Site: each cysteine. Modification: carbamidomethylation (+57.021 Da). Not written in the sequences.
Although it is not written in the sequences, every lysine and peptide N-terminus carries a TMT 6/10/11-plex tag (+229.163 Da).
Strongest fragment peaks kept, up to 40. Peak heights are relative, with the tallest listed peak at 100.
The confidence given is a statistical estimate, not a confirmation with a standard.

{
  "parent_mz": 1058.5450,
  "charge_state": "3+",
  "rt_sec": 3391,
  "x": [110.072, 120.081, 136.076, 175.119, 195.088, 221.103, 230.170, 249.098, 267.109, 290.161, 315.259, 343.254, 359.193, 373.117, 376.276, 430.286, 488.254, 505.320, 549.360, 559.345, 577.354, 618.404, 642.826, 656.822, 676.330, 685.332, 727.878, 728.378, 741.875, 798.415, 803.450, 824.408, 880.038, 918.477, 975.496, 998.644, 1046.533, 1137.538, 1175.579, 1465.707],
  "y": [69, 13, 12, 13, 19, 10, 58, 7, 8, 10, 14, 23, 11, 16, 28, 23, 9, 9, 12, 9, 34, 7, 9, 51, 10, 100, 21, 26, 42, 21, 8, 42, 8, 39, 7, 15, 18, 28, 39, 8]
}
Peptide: LSFPEDGAEHGLLLSGALPTDAGVYVCR
Confidence: 0.99
PTMs: only the fixed ones
Elemental formula: C138[13C]4H222N35[15N]O44S
Explained intensity: 80%
Bonds covered: 16 of 27
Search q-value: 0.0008
Protein: Obscurin-like protein 1 (Obsl1, D3YYU8)
Location: 58-85
Protein's organism: Mus musculus
Precursor neutral mass: 3172.613 Da
Labelled peaks:
Imm-H 110.072
Imm-F 120.081
Imm-Y 136.076
y1 175.119
internal HG 195.088
intact tag 230.170
internal EH-H2O 249.098
internal EH 267.109
a1 315.259
b1 343.254
b2 430.286
a3 549.360
b3-H2O 559.345
b3 577.354
b10²⁺ 656.822
b11-H2O²⁺ 676.330
b11²⁺ 685.332
b12²⁺ 741.875
b13²⁺ 798.415
b5 803.450
y7 824.408
b6 918.477
b7 975.496
b8 1046.533
y10 1137.538
b9 1175.579
y14 1465.707

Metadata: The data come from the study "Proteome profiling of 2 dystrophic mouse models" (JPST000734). Sample species: Mus musculus. The sample: strain: C57BL/6 background; material: tibialis anterior muscle; health: mixed: healthy and Duchenne muscular dystrophy models; time: 80 weeks of age; multiplexed genotypes: wild type, mdx, mdx52 (3 mice each); fraction: IEF fraction 29. The proteins were cleaved with trypsin. Data were collected with HCD fragmentation on Q Exactive.